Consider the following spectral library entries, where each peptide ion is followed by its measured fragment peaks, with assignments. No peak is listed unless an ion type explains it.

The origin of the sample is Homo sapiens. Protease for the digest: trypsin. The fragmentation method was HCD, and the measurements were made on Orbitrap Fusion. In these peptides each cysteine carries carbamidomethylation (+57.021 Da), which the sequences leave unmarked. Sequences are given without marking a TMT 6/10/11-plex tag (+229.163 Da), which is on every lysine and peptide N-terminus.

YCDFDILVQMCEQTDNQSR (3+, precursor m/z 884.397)
-----
* 120.080/38 = Imm-F
* 133.043/54 = Imm-C(cam)
* 136.075/53 = Imm-Y
* 158.092/9 = y1-NH3
* 175.119/32 = y1
* 230.170/37 = tag ion
* 390.216/12 = y3
* 504.252/21 = y4
* 619.280/10 = y5
* 668.286/21 = b3
* 720.325/11 = y6
* 848.389/10 = y7
* 930.385/100 = b5
* 1043.472/44 = b6
* 1137.452/19 = y9
* 1156.551/24 = b7
* 1268.497/15 = y10
* 1396.552/10 = y11
-----
Confidence: 0.99

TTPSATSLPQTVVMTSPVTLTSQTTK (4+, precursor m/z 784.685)
-----
* 169.133/17 = int(PV-CO)
* 185.091/8 = int(PS)
* 197.128/14 = int(PV)
* 198.122/9 = int(PQ-CO)
* 201.122/8 = int(SL)
* 215.139/8 = int(TL)
* 226.118/44 = int(PQ)
* 230.170/51 = tag ion
* 280.165/17 = int(SLP-H2O)
* 298.175/17 = int(SLP)
* 309.155/57 = int(PQT-H2O)
* 327.167/24 = int(PQT)
* 376.274/41 = y1
* 426.235/11 = int(SLPQ)
* 432.265/19 = b2
* 477.322/43 = y2
* 525.302/11 = int(PQTVV)
* 578.370/49 = y3
* 598.334/11 = b4-H2O
* 616.350/16 = b4
* 687.386/22 = b5
* 689.404/11 = y4-NH3
* 706.427/24 = y4
* 770.423/8 = b6-H2O
* 775.444/9 = y5-H2O
* 788.434/15 = b6
* 793.461/35 = y5
* 857.452/46 = b7-H2O
* 875.466/57 = b7
* 894.507/36 = y6
* 960.555/18 = a8
* 970.538/24 = b8-H2O
* 988.549/100 = b8
* 1108.628/15 = y8
* 1304.753/11 = y10
-----
Confidence: 0.99

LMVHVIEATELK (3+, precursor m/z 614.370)
-----
* 230.170/93 = tag ion
* 343.253/15 = b1
* 355.714/91 = b4(2+)
* 376.274/100 = y1
* 405.251/9 = b5(2+)
* 474.295/29 = b2
* 489.358/26 = y2
* 526.315/9 = b7(2+)
* 545.367/8 = a3
* 573.363/87 = b3
* 710.426/32 = b4
* 719.449/10 = y4
* 790.477/34 = y5
* 919.522/19 = y6
-----
Confidence: 0.99

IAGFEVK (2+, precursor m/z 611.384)
-----
* 120.081/4 = Imm-F
* 230.170/100 = tag ion
* 315.260/29 = a1
* 343.254/26 = b1
* 376.276/35 = y1
* 414.292/18 = b2
* 471.312/8 = b3
* 475.343/18 = y2
* 604.383/9 = y3
* 618.378/9 = b4
* 747.427/20 = b5
* 751.463/5 = y4
* 808.476/17 = y5
* 846.495/11 = b6
* 879.515/28 = y6
-----
Confidence: 0.99